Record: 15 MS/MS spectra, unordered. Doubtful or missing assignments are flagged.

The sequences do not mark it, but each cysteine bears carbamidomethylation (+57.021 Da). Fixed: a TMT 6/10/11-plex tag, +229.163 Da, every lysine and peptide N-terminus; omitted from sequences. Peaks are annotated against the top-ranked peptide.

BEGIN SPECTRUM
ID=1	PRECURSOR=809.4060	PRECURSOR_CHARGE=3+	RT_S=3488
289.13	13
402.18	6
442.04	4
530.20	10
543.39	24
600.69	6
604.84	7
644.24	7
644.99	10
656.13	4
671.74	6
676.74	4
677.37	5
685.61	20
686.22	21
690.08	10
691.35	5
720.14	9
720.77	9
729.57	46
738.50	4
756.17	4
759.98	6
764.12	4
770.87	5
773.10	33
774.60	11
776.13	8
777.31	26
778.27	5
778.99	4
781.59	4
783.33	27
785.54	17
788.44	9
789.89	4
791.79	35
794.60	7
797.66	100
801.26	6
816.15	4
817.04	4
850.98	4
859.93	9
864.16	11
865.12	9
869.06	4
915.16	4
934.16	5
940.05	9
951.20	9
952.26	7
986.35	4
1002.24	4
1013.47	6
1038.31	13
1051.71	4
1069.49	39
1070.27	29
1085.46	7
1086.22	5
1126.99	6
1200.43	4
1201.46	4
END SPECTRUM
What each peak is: y2 = 289.13, y3 = 402.18, y4 = 530.20, b3 or b8²⁺ = 543.39, b10²⁺ = 644.24, y5 = 690.08, y13²⁺ = 720.77, b12-H2O²⁺ = 729.57, b12²⁺ = 738.50, b13-H2O²⁺ = 773.10, y6 = 777.31, y6 iso1 = 778.27, b5 = 785.54, b15-H2O²⁺ = 859.93, y7 = 864.16, b15²⁺ = 869.06, b16-H2O²⁺ = 940.05, y8 = 951.20, b7 = 986.35, y9 = 1038.31, b18²⁺ = 1069.49, b8 = 1085.46, b9 = 1200.43, b9 iso1 = 1201.46
Proposed sequence: VLTLESNVDSTSSSSCQINR
How sure: 99%
Elemental formula: C95[13C]4H169N28[15N]O39S
Error: +0.2 ppm
Protein's organism: Mus musculus
Precursor neutral mass: 2425.196 Da

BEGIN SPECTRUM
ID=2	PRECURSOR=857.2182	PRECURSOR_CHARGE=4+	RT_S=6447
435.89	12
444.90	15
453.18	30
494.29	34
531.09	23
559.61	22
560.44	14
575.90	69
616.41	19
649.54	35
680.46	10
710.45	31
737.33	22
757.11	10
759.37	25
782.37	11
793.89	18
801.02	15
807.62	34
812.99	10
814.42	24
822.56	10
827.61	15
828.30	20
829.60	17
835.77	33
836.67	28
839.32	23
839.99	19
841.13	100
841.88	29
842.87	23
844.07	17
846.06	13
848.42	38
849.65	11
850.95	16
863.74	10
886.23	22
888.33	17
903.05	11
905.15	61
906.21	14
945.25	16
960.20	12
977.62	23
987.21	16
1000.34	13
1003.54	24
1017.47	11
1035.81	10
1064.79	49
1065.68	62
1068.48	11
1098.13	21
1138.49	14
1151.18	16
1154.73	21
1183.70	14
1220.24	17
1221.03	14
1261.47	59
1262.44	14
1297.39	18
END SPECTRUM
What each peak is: y9²⁺ or y3-H2O = 616.41, b9²⁺ = 649.54, y10²⁺ = 680.46, y17³⁺ = 710.45, y13²⁺ = 850.95, b13²⁺ = 863.74, b6 or y6-NH3 = 888.33, y15²⁺ = 960.20, y17²⁺ = 1064.79, b17²⁺ = 1098.13, y18²⁺ = 1138.49, b18²⁺ = 1154.73, y19²⁺ = 1220.24, b20²⁺ = 1261.47
Proposed sequence: DVPFSIVYFPLFANLNQLGRPSSEEK
How sure: 99%
Elemental formula: C154[13C]8H247N35[15N]2O44
Error: +0.0 ppm
Protein's organism: Mus musculus
Precursor neutral mass: 3424.844 Da

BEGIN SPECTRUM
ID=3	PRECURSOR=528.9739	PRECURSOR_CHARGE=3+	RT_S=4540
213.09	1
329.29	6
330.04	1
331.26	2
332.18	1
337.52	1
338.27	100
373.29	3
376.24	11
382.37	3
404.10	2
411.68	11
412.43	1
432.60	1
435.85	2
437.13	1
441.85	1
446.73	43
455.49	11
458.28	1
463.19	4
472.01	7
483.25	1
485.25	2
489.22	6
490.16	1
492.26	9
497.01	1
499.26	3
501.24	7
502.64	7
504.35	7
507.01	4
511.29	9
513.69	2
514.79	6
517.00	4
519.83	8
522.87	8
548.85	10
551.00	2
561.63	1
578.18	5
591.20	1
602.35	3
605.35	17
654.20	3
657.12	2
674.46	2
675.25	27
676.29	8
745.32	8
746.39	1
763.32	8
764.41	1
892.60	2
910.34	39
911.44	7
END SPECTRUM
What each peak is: y4²⁺ = 338.27, b5-H2O²⁺ = 373.29, y1 = 376.24, y5²⁺ = 411.68, b6-H2O²⁺ = 446.73, y6²⁺ or b6²⁺ = 455.49, y2 = 463.19, y7-H2O²⁺ = 502.64, b7²⁺ = 504.35, y3 = 578.18, b9²⁺ = 605.35, y4 = 675.25, b5-H2O = 745.32, b5-H2O iso1 = 746.39, b5 = 763.32, b5 iso1 = 764.41, b6 = 910.34, b6 iso1 = 911.44
Proposed sequence: IYGISFPDSK
How sure: 99%
Elemental formula: C69[13C]8H119N13[15N]2O20
Error: +2.1 ppm
Protein's organism: Mus musculus
Precursor neutral mass: 1583.900 Da

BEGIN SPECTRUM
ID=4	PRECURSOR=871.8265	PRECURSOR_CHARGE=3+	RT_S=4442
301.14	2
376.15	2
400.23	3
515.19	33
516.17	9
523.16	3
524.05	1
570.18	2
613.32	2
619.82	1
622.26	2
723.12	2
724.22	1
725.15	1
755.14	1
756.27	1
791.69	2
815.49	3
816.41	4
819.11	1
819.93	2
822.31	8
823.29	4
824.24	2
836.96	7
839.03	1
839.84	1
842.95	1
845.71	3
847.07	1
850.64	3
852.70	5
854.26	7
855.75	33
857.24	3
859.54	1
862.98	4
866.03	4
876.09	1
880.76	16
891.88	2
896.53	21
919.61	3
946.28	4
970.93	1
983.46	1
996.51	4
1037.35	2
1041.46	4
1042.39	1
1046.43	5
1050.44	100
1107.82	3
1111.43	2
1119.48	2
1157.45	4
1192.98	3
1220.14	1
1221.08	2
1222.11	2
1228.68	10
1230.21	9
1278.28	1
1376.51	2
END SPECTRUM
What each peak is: b1 = 301.14, y1 = 376.15, b2 = 400.23, b3 = 515.19, b3 iso1 = 516.17, y2 = 523.16, y2 iso1 = 524.05, y4 = 723.12, y5 = 822.31, y5 iso1 = 823.29, b6 = 854.26, y13²⁺ = 880.76, b14²⁺ = 896.53, b16²⁺ = 996.51, y16²⁺ = 1050.44, y17²⁺ = 1107.82
Proposed sequence: AVDPLEERVPVQNDVTVFK
How sure: 99%
Elemental formula: C112[13C]8H195N27[15N]2O35
Error: -0.1 ppm
Protein's organism: Mus musculus
Precursor neutral mass: 2612.458 Da

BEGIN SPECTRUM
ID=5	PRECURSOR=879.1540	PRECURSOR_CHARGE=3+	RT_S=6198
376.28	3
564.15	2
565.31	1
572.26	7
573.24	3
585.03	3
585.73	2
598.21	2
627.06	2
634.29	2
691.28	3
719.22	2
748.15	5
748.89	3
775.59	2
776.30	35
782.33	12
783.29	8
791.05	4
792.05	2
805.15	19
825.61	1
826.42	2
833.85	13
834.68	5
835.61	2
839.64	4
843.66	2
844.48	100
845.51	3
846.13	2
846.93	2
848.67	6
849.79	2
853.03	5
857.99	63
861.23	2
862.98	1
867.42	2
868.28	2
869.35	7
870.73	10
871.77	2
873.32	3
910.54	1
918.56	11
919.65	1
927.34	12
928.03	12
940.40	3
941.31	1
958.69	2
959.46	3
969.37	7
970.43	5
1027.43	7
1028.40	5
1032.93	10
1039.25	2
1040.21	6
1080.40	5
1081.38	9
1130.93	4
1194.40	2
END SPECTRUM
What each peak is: y3 = 572.26, b4 = 719.22, b11²⁺ = 748.15, y13-H2O²⁺ = 776.30, y5 = 782.33, y5 iso1 = 783.29, b12²⁺ = 805.15, y14²⁺ = 833.85, y6 = 869.35, b15-H2O²⁺ = 918.56, b15²⁺ = 927.34, y7 = 940.40, y7 iso1 = 941.31, b6 = 969.37, b6 iso1 = 970.43, y8 = 1027.43, y8 iso1 = 1028.40, b17²⁺ = 1032.93, b18²⁺ = 1081.38
Proposed sequence: VNFEIHPEGENISASPLPVK
How sure: 99%
Elemental formula: C114[13C]8H193N27[15N]2O35
Error: -0.8 ppm
Protein's organism: Mus musculus
Precursor neutral mass: 2634.440 Da

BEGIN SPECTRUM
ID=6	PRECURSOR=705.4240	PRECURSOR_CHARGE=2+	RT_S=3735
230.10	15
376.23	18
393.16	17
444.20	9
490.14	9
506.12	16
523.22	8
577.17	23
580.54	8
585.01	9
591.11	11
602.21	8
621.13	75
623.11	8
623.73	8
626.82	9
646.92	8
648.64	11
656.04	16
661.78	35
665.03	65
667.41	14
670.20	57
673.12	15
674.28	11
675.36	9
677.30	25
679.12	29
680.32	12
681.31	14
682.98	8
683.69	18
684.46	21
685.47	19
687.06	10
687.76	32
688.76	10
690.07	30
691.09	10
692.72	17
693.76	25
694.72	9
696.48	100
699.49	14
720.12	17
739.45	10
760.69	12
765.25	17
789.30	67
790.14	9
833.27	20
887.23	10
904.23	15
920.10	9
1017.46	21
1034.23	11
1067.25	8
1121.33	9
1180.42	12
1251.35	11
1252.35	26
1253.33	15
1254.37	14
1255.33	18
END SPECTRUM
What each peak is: y1 = 376.23, b1 = 393.16, y2 = 490.14, b2 = 506.12, y3 = 577.17, b3 = 621.13, prec-H2O²⁺ = 696.48, b4 = 720.12, y5 = 789.30, y5 iso1 = 790.14, b5 = 833.27, y6 = 904.23, y7 = 1017.46
Proposed sequence: YLDVISNK
How sure: 99%
Elemental formula: C59[13C]8H110N12[15N]2O18
Error: +0.2 ppm
Protein's organism: Mus musculus
Precursor neutral mass: 1408.833 Da

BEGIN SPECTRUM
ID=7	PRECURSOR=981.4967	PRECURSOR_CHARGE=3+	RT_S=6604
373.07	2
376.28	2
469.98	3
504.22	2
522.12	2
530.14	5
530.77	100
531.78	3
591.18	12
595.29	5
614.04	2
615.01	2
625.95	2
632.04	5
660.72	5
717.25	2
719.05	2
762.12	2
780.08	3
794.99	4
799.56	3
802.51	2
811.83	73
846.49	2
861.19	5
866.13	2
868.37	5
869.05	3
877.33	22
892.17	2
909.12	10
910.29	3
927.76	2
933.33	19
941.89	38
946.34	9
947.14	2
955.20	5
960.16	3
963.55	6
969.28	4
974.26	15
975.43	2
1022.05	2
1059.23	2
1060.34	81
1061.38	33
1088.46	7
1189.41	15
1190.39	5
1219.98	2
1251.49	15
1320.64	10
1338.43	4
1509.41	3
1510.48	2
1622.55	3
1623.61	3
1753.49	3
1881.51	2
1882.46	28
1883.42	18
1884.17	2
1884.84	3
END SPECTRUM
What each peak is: y1 = 376.28, y2 = 504.22, y7²⁺ = 530.77, y3 = 591.18, y8²⁺ = 595.29, y9²⁺ = 660.72, y4 = 719.05, b5 = 762.12, b13²⁺ = 811.83, b6 = 861.19, b14-H2O²⁺ = 868.37, b14²⁺ = 877.33, b15-H2O²⁺ or b15-NH3²⁺ = 933.33, b15²⁺ = 941.89, y6-NH3 or a7 = 946.34, y6 = 963.55, b7 = 974.26, y7 = 1060.34, y7 iso1 = 1061.38, b8 = 1088.46, y8 = 1189.41, y8 iso1 = 1190.39, b20²⁺ = 1219.98, b9 = 1251.49, y9 = 1320.64, b10 = 1338.43, b12 = 1509.41, b12 iso1 = 1510.48, b13 = 1622.55, b13 iso1 = 1623.61, b14 = 1753.49, b15 = 1882.46, b15 iso1 = 1883.42
Proposed sequence: LGCSDVINYSGNLMEPPFQSQK
How sure: 99%
Elemental formula: C123[13C]8H206N30[15N]2O40S2
Error: -1.3 ppm
Protein's organism: Mus musculus
Precursor neutral mass: 2941.468 Da

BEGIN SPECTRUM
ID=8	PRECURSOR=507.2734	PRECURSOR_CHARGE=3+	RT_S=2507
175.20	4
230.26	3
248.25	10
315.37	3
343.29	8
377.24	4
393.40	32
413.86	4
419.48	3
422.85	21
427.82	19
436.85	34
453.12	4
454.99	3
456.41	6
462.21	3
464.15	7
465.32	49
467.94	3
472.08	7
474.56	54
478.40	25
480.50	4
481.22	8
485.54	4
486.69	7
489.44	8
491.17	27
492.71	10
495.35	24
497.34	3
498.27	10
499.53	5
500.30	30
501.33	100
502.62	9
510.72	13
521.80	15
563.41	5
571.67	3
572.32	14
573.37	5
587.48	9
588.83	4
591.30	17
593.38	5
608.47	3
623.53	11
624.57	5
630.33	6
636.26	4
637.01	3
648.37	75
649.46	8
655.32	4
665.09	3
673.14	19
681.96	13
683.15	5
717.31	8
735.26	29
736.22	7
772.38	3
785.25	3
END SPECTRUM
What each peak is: y1 = 175.20, y3 = 377.24, y7²⁺ = 393.40, b6-H2O²⁺ or y8-H2O²⁺ = 427.82, y8²⁺ or b6²⁺ = 436.85, b7²⁺ = 465.32, y4 = 478.40, prec-H2O³⁺ = 501.33, b8²⁺ = 521.80, b9²⁺ = 572.32, y5 = 591.30, y6 or b4 = 648.37, b5-H2O = 717.31, b5 = 735.26, b5 iso1 = 736.22
Proposed sequence: SFPSSHGLTTTR
How sure: 99%
Elemental formula: C63[13C]4H107N18[15N]O21
Error: -0.6 ppm
Protein's organism: Mus musculus
Precursor neutral mass: 1518.798 Da

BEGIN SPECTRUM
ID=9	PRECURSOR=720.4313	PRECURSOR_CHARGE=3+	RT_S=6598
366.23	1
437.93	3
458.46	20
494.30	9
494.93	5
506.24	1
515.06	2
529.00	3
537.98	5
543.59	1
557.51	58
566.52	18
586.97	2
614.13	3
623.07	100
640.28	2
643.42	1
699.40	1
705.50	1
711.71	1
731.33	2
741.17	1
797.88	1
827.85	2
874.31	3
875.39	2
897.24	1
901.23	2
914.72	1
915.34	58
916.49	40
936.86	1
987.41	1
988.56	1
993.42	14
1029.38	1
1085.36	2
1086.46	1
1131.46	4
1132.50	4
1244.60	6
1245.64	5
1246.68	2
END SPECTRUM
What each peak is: y8²⁺ = 458.46, b7²⁺ = 494.30, y9²⁺ = 515.06, b9-H2O²⁺ = 557.51, b9²⁺ = 566.52, b10²⁺ = 623.07, y6 = 731.33, b6 = 874.31, b6 iso1 = 875.39, y8 = 915.34, y8 iso1 = 916.49, b17²⁺ = 993.42, b9 = 1131.46, b10 = 1244.60, b10 iso1 = 1245.64
Proposed sequence: FLLTGLLSGLPSPQFAIR
How sure: 90%
Elemental formula: C100[13C]4H168N23[15N]O25
Error: +0.2 ppm
Protein's organism: Mus musculus
Precursor neutral mass: 2158.272 Da

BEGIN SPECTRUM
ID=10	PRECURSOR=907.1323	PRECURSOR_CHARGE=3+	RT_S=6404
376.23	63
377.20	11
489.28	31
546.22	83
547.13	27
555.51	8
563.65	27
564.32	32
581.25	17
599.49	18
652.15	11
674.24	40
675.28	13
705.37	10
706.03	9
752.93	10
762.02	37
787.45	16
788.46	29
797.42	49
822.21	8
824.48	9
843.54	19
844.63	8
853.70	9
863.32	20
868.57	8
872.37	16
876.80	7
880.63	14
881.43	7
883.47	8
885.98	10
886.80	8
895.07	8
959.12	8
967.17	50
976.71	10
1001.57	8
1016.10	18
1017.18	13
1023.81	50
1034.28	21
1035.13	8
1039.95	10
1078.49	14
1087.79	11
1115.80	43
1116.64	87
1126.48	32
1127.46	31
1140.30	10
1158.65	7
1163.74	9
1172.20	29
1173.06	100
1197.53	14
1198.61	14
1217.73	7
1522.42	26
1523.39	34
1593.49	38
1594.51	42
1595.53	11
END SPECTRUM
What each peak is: y1 = 376.23, y1 iso1 = 377.20, y2 = 489.28, y3 = 546.22, y3 iso1 = 547.13, y8²⁺ = 563.65, y9²⁺ = 599.49, y4 = 674.24, y4 iso1 = 675.28, b10²⁺ = 705.37, b11-H2O²⁺ = 752.93, b11²⁺ = 762.02, y5 = 787.45, b12-H2O²⁺ = 788.46, b12²⁺ = 797.42, y13²⁺ = 843.54, y6-NH3 = 883.47, b15²⁺ = 967.17, b16²⁺ = 1023.81, b7 = 1034.28, b7 iso1 = 1035.13, b17-H2O²⁺ = 1078.49, b17²⁺ = 1087.79, b18²⁺ = 1115.80, y8 or y18²⁺ = 1126.48, b19²⁺ = 1173.06, y9 = 1197.53, b11 = 1522.42, b12 = 1593.49, b12 iso1 = 1594.51
Proposed sequence: AS[Phospho]TFCGTPDYIAPEILQGLK
How sure: 50%
Also possible: AST[Phospho]FCGTPDYIAPEILQGLK, probability 30%; ASTFCGT[Phospho]PDYIAPEILQGLK, probability 5%; none of these, probability 15%
The fragments leave the site open.
Protein's organism: Mus musculus
Precursor neutral mass: 2718.375 Da

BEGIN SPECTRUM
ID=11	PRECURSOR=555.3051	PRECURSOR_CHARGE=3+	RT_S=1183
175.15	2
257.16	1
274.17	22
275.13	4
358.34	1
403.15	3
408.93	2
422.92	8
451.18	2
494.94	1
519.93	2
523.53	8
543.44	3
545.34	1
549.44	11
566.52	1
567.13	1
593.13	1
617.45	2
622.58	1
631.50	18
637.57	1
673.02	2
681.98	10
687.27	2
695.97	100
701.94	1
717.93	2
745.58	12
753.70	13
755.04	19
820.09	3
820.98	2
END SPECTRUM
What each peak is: y1 = 175.15, y2 = 274.17, y3 = 403.15, b3²⁺ = 422.92, b6²⁺ = 523.53, prec-H2O³⁺ = 549.44, b8²⁺ = 631.50, b9²⁺ = 695.97, b10²⁺ = 745.58, y8 = 820.09, y8 iso1 = 820.98
Proposed sequence: KQEGSGSEEVR
How sure: 99%
Elemental formula: C63[13C]8H120N18[15N]2O25
Error: -0.5 ppm
Protein's organism: Mus musculus
Precursor neutral mass: 1662.893 Da

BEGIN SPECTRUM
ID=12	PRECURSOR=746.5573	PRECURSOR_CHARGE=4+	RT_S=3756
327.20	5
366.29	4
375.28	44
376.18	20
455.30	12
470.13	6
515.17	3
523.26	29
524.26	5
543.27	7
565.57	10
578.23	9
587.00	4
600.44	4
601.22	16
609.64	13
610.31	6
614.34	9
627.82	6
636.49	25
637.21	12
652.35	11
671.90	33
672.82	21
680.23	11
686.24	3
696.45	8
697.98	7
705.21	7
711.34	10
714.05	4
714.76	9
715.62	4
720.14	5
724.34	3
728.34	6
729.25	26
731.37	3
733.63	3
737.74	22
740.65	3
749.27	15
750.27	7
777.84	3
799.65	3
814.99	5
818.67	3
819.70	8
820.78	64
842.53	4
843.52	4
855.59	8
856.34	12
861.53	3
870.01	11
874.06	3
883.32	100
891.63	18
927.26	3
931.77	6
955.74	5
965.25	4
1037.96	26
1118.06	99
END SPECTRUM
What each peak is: y4²⁺ = 375.28, y5²⁺ = 455.30, y2 = 523.26, y2 iso1 = 524.26, a3 = 578.23, y8²⁺ = 609.64, y3 = 652.35, y4-H2O = 731.37, y4 = 749.27, y4 iso1 = 750.27, b12²⁺ = 818.67, b13²⁺ = 883.32, b14²⁺ = 931.77, b6 = 965.25, b16²⁺ = 1037.96, b17²⁺ = 1118.06
Proposed sequence: CDTEDDCGDHSDEPPDCPEFK
How sure: 99%
Elemental formula: C115[13C]8H181N29[15N]2O49S3
Error: +0.2 ppm
Protein's organism: Mus musculus
Precursor neutral mass: 2982.200 Da

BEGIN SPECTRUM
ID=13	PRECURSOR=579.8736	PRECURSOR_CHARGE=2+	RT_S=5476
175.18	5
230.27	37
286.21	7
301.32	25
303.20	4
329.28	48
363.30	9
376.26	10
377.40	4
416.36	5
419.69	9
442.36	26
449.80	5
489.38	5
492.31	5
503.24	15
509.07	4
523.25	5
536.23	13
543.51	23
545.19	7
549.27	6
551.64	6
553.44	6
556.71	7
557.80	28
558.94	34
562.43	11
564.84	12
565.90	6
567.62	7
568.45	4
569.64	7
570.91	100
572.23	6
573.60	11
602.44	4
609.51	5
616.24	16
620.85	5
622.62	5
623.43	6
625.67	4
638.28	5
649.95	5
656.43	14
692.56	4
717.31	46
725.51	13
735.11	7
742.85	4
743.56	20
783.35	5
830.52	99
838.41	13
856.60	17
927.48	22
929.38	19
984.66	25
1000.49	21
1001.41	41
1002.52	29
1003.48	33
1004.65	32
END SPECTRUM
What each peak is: y1 = 175.18, y3-NH3 = 286.21, a1 = 301.32, y3 = 303.20, b1 = 329.28, y4 = 416.36, b2 = 442.36, y5 = 503.24, b3 = 543.51, prec-H2O²⁺ = 570.91, b4 = 656.43, y7 = 717.31, b5-H2O = 725.51, b5 = 743.56, y8 = 830.52, b6 = 856.60, b7 = 927.48, b8 = 984.66
Proposed sequence: VITLSLAGR
How sure: 99%
Elemental formula: C49[13C]4H96N13[15N]O14
Error: -0.7 ppm
Protein's organism: Mus musculus
Precursor neutral mass: 1157.733 Da

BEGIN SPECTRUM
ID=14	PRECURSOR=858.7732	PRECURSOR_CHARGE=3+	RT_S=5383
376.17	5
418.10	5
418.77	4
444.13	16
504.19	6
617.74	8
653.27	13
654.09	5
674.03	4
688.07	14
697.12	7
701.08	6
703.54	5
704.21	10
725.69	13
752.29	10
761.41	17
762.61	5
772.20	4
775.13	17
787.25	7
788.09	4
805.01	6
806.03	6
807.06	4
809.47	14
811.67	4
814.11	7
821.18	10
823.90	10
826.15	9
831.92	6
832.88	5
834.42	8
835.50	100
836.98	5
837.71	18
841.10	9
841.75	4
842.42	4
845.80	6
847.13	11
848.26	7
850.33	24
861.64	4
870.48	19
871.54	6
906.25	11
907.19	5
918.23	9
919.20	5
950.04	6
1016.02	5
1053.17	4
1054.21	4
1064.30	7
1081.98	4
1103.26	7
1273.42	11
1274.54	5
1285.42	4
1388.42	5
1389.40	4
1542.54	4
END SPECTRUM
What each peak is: y1 = 376.17, y5²⁺ = 418.10, y2 = 504.19, b10²⁺ = 617.74, b11²⁺ = 653.27, b5 = 704.21, b13-H2O²⁺ = 752.29, b13²⁺ = 761.41, b6-H2O = 787.25, b6-H2O iso1 = 788.09, b6 = 805.01, b14-H2O²⁺ or b14-NH3²⁺ = 826.15, y5 = 835.50, b15²⁺ = 870.48, y6 = 906.25, y6 iso1 = 907.19, b7 = 918.23, b7 iso1 = 919.20, b9 = 1103.26
Proposed sequence: AAACTTLGQMATDFAPSFQK
How sure: 90%
Elemental formula: C107[13C]8H182N26[15N]2O34S2
Error: -1.8 ppm
Protein's organism: Mus musculus
Precursor neutral mass: 2573.298 Da

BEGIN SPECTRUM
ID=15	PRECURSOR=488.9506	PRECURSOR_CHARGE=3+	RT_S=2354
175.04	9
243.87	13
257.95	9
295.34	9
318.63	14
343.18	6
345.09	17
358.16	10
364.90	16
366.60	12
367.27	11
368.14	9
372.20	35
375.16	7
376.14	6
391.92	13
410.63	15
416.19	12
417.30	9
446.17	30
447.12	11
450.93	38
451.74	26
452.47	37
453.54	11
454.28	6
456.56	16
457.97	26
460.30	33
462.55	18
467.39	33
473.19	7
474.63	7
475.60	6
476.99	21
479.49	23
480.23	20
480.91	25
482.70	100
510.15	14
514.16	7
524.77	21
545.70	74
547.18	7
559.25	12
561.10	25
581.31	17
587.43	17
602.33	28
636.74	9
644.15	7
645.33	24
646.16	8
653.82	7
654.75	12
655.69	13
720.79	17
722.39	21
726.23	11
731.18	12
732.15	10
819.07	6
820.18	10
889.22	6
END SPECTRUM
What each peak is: y1 = 175.04, y3-NH3 or a1 = 358.16, b4²⁺ = 372.20, y3 = 375.16, y4 = 446.17, y4 iso1 = 447.12, b6²⁺ = 510.15, b7²⁺ = 545.70, y5 = 559.25, b8²⁺ = 602.33, y6 = 722.39
Proposed sequence: REVEYIALSR
How sure: 99%
Elemental formula: C62[13C]4H110N17[15N]O19
Error: +0.0 ppm
Protein's organism: Mus musculus
Precursor neutral mass: 1463.830 Da

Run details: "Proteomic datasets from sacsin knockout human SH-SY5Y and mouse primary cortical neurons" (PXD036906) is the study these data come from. Species: Mus musculus. The proteins had been digested by trypsin. Fragmentation was done with CID. Fragments were measured at unit resolution, so match them within 0.5 m/z.